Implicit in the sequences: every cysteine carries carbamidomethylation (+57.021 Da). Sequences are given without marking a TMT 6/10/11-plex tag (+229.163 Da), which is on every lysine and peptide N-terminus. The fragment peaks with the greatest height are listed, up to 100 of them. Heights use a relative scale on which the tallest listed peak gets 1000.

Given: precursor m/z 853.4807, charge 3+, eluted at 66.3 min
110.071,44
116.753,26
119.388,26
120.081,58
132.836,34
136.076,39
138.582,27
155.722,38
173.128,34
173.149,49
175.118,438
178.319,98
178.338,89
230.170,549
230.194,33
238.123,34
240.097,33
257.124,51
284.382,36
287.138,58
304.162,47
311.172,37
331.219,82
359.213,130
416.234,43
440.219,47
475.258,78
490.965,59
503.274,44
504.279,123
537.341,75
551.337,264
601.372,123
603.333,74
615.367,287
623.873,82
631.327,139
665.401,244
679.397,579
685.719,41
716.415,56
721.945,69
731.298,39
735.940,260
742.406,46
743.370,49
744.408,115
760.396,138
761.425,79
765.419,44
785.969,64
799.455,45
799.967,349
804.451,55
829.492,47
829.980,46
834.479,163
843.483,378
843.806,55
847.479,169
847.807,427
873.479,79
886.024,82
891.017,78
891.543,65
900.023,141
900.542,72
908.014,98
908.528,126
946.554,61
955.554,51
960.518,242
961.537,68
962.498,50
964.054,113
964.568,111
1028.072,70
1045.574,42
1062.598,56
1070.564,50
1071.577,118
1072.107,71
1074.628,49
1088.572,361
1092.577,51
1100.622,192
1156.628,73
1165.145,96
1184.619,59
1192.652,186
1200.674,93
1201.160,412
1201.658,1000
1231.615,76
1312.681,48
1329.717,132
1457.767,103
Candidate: EGSQLKQQIQSIQQSIER (prob. 0.99)
Molecular formula: C103[13C]8H190N30[15N]2O36; Mass error: -1.0 ppm; Share of listed intensity explained: 70%; Bond coverage: 16 of 17; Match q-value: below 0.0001; Source protein: NHP2-like protein 1 (SNU13, P55769); Residues: 108-125; Order not shown by the fragments: S15-I16
Fragment matches: 1201.658 y10, 679.397 b8²⁺, 230.170 tag ion, 175.118 y1, 847.807 prec-NH3³⁺, 843.483 b11²⁺, 1088.572 y9, 799.967 b10²⁺, 615.367 b7²⁺, 551.337 b6²⁺, 735.940 b9²⁺, 960.518 y8, 1100.622 y17²⁺, 1192.652 b17²⁺, 847.479 prec-H2O³⁺, 834.479 b11-H2O²⁺, 900.023 b12²⁺, 631.327 b4, 760.396 y6, 1329.717 y11, 359.213 b1, 504.279 y4, 744.408 b5, 964.054 b13²⁺, 964.568 y14²⁺, 1457.767 y12, 908.014 y13²⁺, 331.219 a1, 873.479 y7, 891.017 b12-H2O²⁺, 603.333 a4, 1072.107 y16²⁺, 1028.072 b14²⁺, 1184.619 y10-NH3, 287.138 y2-NH3, 1062.598 b15-H2O²⁺, 716.415 a5, 955.554 b13-NH3²⁺, 257.124 int QQ, 1070.564 y9-H2O, 743.370 y6-NH3, 1312.681 y11-NH3, 304.162 y2, 503.274 b3, 416.234 b2

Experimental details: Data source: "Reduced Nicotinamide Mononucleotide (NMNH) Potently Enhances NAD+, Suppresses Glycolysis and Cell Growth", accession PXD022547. Species of origin: Homo sapiens. Conditions of this sample: material: cultured cells. Proteins were digested with trypsin. Acquisition: HCD on Orbitrap Fusion Lumos.